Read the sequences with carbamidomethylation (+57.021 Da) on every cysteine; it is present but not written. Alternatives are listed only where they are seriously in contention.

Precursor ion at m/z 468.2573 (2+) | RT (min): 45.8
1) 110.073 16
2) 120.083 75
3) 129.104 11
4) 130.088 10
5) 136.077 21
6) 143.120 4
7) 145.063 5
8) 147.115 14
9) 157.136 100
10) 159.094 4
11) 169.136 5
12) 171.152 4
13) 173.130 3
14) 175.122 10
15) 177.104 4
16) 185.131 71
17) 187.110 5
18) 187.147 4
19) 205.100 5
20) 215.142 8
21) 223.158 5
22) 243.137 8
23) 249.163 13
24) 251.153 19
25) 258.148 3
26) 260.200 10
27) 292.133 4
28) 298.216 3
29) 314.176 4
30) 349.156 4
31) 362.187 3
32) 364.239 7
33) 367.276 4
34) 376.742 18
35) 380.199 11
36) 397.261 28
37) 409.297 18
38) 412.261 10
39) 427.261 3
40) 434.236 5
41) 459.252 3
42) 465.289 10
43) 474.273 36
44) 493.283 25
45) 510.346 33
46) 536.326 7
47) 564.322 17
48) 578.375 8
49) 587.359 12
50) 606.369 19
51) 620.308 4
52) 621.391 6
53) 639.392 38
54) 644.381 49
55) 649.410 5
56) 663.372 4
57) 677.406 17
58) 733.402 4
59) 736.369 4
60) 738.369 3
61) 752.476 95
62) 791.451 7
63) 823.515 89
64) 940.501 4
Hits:
* SGFGLGLER: high, 99%
Chemical formula: C41H66N12O13
Monoisotopic mass: 934.4872 Da
Mass error: +13.7 ppm
Intensity explained: 19%
Backbone bonds with an ion: 5 of 8
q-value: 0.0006
Neutral mass: 934.500 Da
Residues the ladder does not order: S1-G2, G6-E8
Explained peaks: 175.12 [y1], 474.27 [y4], 587.36 [y5], 644.38 [y6], 791.45 [y7], 145.06 [b2], 292.13 [b3], 349.16 [b4], 459.25 [parent-H2O^2], 120.08 [immonium F]

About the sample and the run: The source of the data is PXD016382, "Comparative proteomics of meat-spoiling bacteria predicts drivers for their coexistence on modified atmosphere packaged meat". Conditions of this sample: material: bacterial cells; medium: meat simulation medium; time: exponential growth phase. Proteins were cut into peptides with trypsin. Which instrument and fragmentation? Q Exactive HF-X and HCD.